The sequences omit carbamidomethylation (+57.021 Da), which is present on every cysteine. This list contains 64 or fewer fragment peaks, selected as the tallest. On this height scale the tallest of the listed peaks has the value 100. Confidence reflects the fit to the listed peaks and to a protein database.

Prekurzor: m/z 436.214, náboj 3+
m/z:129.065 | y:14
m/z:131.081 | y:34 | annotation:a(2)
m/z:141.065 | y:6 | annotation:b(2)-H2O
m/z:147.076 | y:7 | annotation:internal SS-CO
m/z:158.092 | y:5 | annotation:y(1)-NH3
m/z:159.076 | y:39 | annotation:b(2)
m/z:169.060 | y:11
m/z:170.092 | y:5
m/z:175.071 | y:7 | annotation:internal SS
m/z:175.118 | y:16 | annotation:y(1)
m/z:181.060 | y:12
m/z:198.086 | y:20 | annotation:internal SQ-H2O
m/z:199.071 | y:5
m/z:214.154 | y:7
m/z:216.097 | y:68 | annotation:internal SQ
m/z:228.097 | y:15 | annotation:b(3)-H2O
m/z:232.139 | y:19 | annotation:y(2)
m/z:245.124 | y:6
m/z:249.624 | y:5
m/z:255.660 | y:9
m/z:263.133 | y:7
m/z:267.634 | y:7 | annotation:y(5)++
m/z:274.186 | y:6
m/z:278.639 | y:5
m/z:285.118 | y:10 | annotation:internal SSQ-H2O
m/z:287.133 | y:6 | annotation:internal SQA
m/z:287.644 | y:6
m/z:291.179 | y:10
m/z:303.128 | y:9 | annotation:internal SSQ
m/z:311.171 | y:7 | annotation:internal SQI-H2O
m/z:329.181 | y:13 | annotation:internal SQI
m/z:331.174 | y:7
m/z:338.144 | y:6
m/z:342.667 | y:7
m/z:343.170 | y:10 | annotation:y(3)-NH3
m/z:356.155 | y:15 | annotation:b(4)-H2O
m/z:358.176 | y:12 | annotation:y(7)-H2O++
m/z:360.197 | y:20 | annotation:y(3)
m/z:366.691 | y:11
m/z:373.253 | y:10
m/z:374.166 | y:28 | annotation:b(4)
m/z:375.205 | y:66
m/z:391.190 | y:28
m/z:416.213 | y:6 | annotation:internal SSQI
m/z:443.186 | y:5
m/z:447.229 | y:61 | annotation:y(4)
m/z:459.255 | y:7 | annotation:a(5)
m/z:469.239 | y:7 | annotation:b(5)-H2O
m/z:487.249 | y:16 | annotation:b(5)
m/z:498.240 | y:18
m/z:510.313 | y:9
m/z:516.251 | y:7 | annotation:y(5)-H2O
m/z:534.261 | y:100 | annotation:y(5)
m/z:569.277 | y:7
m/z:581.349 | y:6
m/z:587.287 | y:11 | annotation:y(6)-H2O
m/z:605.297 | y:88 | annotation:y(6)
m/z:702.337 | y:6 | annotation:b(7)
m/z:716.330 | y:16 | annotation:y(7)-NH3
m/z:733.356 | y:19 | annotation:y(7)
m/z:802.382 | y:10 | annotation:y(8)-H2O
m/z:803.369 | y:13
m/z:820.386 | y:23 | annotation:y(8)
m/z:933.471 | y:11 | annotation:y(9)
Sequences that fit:
  ASSQISQASSQGR (confident, 99%)
Modified residues: none
Formula: C50H87N19O22
Calculated monoisotopic mass: 1305.6273 Da
Share of listed intensity explained: 72%
Cleavages seen: 10 of 12
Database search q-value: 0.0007
Protein: Putative Uncharacterized membrane-associated protein (NVIE_015120, A0A060HRC9)
Measured neutral mass: 1305.620 Da
Order not shown by the fragments: A1-S2, S3-Q4

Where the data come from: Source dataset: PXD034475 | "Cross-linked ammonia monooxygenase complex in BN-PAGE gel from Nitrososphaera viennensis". Sample organism: Nitrososphaera viennensis EN76. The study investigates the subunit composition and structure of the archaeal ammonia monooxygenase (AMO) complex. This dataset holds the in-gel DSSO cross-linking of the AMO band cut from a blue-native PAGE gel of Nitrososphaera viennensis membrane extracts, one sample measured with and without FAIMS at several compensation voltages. Sample conditions: strain: EN76; material: membrane protein complex (ammonia monooxygenase band); treatment: DSSO cross-linking; medium: freshwater medium with ammonium chloride and pyruvate, continuous culture; extract: DDM membrane extract, BN-PAGE band 7. The peptides come from proteins digested with trypsin. Fragmentation was carried out by HCD, with Q Exactive HF as the instrument.